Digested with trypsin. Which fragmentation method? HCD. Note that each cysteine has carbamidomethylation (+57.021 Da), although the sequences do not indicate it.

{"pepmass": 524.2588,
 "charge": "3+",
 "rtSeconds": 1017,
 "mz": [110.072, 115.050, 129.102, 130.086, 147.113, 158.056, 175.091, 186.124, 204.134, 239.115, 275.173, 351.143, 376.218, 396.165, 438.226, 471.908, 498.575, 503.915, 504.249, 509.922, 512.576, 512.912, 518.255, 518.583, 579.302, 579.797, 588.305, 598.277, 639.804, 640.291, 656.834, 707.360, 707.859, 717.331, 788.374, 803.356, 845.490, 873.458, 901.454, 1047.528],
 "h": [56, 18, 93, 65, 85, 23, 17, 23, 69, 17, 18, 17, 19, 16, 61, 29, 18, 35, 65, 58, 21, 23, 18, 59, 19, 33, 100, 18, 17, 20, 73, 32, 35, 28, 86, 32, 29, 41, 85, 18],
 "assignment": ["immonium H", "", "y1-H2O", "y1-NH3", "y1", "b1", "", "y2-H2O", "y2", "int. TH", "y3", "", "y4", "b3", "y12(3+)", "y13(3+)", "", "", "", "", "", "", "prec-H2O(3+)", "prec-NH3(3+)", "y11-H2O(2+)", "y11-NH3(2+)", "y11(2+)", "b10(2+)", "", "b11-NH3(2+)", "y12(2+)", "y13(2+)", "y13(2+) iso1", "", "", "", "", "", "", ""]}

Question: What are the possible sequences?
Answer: (+43.01)-NTHQSGRLEETAGK, 0.99